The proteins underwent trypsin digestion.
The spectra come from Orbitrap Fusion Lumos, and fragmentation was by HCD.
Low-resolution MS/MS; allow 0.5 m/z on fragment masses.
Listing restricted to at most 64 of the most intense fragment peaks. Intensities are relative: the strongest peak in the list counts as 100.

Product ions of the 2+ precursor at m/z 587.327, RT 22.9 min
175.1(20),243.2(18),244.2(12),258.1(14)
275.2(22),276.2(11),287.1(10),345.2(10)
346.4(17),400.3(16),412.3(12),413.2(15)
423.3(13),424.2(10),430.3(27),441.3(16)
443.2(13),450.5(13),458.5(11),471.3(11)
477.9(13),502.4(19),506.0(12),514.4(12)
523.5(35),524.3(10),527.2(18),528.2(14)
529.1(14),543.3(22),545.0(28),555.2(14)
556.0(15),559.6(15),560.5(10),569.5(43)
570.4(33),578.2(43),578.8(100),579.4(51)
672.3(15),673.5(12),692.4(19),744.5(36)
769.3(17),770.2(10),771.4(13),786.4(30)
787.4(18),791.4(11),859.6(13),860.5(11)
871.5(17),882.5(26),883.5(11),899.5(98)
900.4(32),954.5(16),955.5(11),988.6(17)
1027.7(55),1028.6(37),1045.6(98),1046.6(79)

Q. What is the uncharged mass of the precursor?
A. It comes to 1172.639 Da, via (m/z − 1.00728) × 2.

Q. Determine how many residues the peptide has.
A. 10 residues.

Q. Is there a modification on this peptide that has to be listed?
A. No, there is none to report.

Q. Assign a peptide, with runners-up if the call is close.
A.
1. KGEDIENLKK (0.99)

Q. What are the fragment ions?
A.
275.2  y2
502.4  y4
744.5  y6
859.6  y7
988.6  y8
1045.6  y9
523.5  y9++
430.3  b4
543.3  b5
672.3  b6
786.4  b7
899.5  b8
1027.7  b9
412.3  b4-H2O
413.2  b4-NH3
769.3  b7-NH3
882.5  b8-NH3
871.5  a8
514.4  b9++ or y9-H2O++
578.2  prec-H2O++
770.2  b7-NH3 iso1
787.4  b7 iso1
883.5  b8-NH3 iso1
900.4  b8 iso1
1028.6  b9 iso1
1046.6  y9 iso1

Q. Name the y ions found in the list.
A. y2, y4, y6, y7, y8 and y9.

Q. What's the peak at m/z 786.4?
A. Peak at m/z 786.4, assigned b7: the first 7 residues (KGEDIEN), charge 1+.

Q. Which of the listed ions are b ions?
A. b4, b5, b6, b7, b8 and b9.